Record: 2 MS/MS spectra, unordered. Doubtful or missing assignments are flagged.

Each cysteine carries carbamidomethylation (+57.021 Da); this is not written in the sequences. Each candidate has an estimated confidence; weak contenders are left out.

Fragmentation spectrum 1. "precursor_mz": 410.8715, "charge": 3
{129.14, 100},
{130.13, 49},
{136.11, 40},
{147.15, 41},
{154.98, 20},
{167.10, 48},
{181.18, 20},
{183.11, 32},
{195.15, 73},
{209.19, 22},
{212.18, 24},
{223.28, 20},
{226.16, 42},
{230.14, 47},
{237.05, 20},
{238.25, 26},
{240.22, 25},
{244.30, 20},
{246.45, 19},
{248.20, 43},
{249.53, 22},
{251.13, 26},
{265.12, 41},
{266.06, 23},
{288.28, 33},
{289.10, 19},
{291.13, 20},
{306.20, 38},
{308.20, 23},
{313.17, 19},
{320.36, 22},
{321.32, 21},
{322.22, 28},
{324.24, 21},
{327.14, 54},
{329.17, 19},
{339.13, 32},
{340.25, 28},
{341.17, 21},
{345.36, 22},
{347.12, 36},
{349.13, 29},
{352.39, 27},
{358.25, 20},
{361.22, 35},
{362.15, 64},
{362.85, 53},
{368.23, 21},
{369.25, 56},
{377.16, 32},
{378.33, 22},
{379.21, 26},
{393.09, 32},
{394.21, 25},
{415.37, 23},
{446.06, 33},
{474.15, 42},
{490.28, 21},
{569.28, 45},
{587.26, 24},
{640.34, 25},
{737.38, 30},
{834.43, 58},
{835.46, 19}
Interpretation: TQPS(ph)PAAHITK
Posterior probability: 0.80
Could also be: T(ph)QPSPAAHITK (0.20)
The peaks do not settle the modification site.
Observed mass: 1229.593 Da
Annotation (top candidate): {"y1-H2O": 129.14, "y1": 147.15, "y3²⁺": 181.18, "b2": 230.14, "y2": 248.20, "b3": 327.14, "b7-H2O²⁺": 358.25, "y3": 361.22, "y7²⁺": 369.25, "y5": 569.28, "y6": 640.34, "y7": 737.38}

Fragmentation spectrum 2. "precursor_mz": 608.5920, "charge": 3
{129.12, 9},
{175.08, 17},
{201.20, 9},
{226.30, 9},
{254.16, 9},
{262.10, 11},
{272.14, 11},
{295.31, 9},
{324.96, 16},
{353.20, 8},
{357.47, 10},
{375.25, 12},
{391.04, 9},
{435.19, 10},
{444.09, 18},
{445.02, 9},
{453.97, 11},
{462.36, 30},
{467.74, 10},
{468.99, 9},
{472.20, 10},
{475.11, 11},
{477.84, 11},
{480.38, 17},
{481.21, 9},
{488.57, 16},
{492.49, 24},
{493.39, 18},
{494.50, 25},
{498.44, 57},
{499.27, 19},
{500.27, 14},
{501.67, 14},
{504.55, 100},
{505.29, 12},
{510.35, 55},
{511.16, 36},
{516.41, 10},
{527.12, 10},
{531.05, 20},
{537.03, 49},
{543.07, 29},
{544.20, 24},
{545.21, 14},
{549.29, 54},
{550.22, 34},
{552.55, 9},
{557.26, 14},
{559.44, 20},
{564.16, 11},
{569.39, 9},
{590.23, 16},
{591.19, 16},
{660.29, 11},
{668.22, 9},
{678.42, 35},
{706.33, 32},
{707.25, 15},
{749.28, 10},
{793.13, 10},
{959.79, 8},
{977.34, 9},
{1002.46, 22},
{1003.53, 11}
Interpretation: RDGYDVSS(ph)DAESSISR
Posterior probability: 0.80
Could also be: RDGYDVS(ph)SDAESSISR (0.20)
The peaks do not settle the modification site.
Observed mass: 1822.754 Da
Annotation (top candidate): {"a1": 129.12, "y1": 175.08, "b2-H2O": 254.16, "y2": 262.10, "b2": 272.14, "y3": 375.25, "y4": 462.36, "y9²⁺": 516.41, "y5": 549.29, "b5-NH3": 590.23, "y6": 678.42, "b6": 706.33, "b6 M+1": 707.25, "y7": 749.28}

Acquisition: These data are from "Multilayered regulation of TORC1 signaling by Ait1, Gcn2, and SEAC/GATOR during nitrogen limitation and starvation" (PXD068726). Origin (species): Saccharomyces cerevisiae. Protein cleavage by trypsin. The peptides were measured on Orbitrap Fusion Lumos. Fragments were measured at unit resolution, so match them within 0.5 m/z.